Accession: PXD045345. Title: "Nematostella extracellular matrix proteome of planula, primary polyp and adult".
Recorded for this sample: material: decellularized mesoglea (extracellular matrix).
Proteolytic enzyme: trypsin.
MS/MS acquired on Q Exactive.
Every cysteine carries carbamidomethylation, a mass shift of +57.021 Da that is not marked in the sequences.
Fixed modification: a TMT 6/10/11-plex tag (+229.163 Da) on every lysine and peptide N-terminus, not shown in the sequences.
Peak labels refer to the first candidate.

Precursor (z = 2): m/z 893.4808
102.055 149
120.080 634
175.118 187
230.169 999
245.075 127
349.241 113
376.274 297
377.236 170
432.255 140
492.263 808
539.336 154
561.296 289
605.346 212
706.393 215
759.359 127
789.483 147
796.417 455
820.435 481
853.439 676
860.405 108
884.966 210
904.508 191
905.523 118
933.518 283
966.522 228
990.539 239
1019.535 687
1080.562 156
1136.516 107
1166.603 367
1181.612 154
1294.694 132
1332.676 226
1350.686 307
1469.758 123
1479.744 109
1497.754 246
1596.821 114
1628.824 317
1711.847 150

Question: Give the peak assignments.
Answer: 120.080 is immonium F | 230.169 is tag ion | 349.241 is a1 | 376.274 is y1 | 377.236 is b1 | 492.263 is b2 | 539.336 is y2 | 605.346 is b3 | 706.393 is b4 | 796.417 is y4 | 820.435 is b5 | 853.439 is y5 | 884.966 is p-NH3²⁺ | 905.523 is a6 | 933.518 is b6 | 966.522 is y6 | 990.539 is b7 | 1080.562 is y7 | 1181.612 is y8 | 1294.694 is y9

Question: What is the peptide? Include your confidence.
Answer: FDLTNLGPCYK
Confidence: 99%

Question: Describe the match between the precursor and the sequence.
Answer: Calculation gives m/z 893.4841, hence an error of -3.7 ppm.

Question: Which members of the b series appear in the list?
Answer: b1, b2, b3, b4, b5, b6 and b7.